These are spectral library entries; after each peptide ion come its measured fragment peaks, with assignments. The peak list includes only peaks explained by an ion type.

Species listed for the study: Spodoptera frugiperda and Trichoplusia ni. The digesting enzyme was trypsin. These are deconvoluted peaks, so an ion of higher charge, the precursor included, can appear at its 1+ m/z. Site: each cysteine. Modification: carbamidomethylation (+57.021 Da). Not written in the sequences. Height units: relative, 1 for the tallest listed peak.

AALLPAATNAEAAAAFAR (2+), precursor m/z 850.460
141.1023 0.01 internal PA-CO
143.0817 0.03 b2+
169.0973 0.03 internal PA
175.1189 0.01 y1+
211.1444 0.06 internal LP
240.1347 0.04 internal PAA
256.1658 0.24 b3+
341.2560 0.02 a4+
353.2180 0.01 internal LPAA
369.2497 0.02 b4+
393.2266 0.01 y3+
464.2641 0.01 y4+
535.3061 0.01 y5+
606.3383 0.03 y6+
677.3752 0.05 y7+
806.4117 0.07 y8+
877.4526 0.06 y9+
991.4958 0.08 y10+
1092.5417 0.12 y11+
1163.5859 0.11 y12+
1234.6222 0.07 y13+
1313.6552 0.05 y14-H2O+
1314.6350 0.03 y14-NH3+
1331.6718 1.00 y14+
1444.7632 0.04 y15+
ID confidence: firm

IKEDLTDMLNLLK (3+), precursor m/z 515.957
129.1024 0.41 y1-H2O+
130.0860 0.11 y1-NH3+
147.1132 0.19 y1+
189.0875 0.04 internal TD-CO
200.1395 0.05 internal LN-CO
217.0812 0.07 internal TD
219.0794 0.17 internal DM-CO
228.1343 0.27 internal LN
242.1869 0.12 b2+
245.0756 0.07 internal ED
247.0743 0.10 internal DM
258.1444 0.04 internal KE
260.1972 0.31 y2+
341.2189 0.35 internal LNL
350.6974 0.03 b6++
359.1772 0.14 internal MLN
360.1606 0.08 internal DML
371.2282 0.04 b3+
373.1733 0.05 internal KED
373.2808 0.20 y3+
468.2504 0.05 b4-H2O+
470.2990 0.08 y4-NH3+
472.2599 0.04 internal MLNL
474.2054 0.11 internal DMLN
486.2571 0.39 b4+
487.3250 0.66 y4+
571.3445 0.04 a5+
587.2951 0.26 b10++
599.3401 0.17 b5+
600.4116 0.94 y5+
700.3823 0.08 b6+
708.3840 0.05 y12-NH3++
716.8889 0.04 y12++
731.4491 0.46 y6+
797.4052 0.15 b7-H2O+
815.4164 0.62 b7+
846.4781 1.00 y7+
946.4571 0.15 b8+
ID confidence: firm